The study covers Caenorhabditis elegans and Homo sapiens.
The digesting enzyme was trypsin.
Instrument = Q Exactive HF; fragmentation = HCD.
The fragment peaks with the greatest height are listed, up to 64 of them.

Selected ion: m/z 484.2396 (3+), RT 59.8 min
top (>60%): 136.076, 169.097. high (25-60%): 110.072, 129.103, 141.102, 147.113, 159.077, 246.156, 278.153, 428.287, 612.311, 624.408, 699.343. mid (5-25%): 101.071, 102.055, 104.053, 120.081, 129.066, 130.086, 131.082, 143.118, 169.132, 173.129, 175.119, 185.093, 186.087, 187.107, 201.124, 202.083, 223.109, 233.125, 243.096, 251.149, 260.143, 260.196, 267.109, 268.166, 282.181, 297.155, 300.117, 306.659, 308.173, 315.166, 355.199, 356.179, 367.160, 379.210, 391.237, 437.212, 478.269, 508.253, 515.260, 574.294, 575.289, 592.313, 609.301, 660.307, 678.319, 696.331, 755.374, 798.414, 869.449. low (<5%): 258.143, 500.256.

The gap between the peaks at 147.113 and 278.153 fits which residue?
With a residue mass of 131.040, methionine (M) matches the gap of 131.040.

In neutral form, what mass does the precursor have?
Multiplying (m/z − 1.00728) by 3 gives a neutral mass of 1449.697 Da.

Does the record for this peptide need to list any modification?
No, there is none to report.

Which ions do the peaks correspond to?
147.113: y(1)
278.153: y(2)
391.237: y(3)
478.269: y(4)
592.313: y(5)
755.374: y(6)
129.066: b(2)
379.210: b(4)
508.253: b(5)
609.301: b(6)
696.331: b(7)
129.103: y(1)-18
130.086: y(1)-17
260.143: y(2)-18
574.294: y(5)-18
575.289: y(5)-17
678.319: b(7)-18
101.071: a(2)
297.155: int NSI-18
308.173: int GIH
315.166: int NSI
437.212: int GIHE
102.055: imm E
104.053: imm M
110.072: imm H
136.076: imm Y

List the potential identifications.
AGIHETSYNSIMK 99%